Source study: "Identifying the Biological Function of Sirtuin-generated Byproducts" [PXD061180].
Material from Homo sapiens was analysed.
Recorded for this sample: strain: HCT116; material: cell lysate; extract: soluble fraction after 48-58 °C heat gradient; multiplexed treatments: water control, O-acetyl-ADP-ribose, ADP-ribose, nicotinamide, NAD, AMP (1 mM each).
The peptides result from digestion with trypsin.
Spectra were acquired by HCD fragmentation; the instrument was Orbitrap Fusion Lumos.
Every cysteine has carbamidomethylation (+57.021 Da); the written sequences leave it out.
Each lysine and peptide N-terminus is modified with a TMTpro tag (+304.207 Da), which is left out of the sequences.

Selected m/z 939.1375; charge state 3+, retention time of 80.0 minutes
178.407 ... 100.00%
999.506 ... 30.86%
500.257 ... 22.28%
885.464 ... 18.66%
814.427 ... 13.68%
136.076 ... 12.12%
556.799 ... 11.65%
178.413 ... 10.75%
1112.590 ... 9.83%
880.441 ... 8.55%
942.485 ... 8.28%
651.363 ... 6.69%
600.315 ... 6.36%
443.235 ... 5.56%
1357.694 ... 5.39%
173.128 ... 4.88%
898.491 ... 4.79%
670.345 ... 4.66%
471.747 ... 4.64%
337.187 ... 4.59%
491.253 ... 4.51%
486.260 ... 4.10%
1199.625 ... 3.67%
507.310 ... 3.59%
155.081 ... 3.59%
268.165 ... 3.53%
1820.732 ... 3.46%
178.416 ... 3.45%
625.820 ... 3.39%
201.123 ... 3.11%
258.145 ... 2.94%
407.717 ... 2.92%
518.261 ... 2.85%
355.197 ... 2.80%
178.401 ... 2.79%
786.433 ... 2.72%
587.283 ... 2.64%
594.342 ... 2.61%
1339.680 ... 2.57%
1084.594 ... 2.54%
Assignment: TTSGYAGGLSSAYGGLTSPGLSYSLGS (fairly confident, 90%)
PTMs: only the fixed ones
Molecular formula: C117[13C]7H192N28[15N]2O44
Share of listed intensity explained: 40%
From protein: Keratin, type II cytoskeletal 8 (KRT8, P05787)
Residues: 415-441
Organism: Homo sapiens
Peptide ends: one end was not made by the enzyme
Stretches of unproven order: T1-T2, S11-A12, Y13-S18, P19-S27
What each peak is: [(136.076, "Imm-Y"), (258.145, "y3-H2O+"), (268.165, "int(PGL)"), (355.197, "int(SPGL)"), (507.310, "b2+"), (518.261, "int(PGLSY)"), (594.342, "b3+"), (651.363, "b4+"), (786.433, "a5+"), (814.427, "b5+"), (880.441, "y9+"), (885.464, "b6+"), (942.485, "b7+"), (999.506, "b8+"), (1084.594, "a9+"), (1112.590, "b9+"), (1199.625, "b10+"), (1339.680, "b12-H2O+"), (1357.694, "b12+")]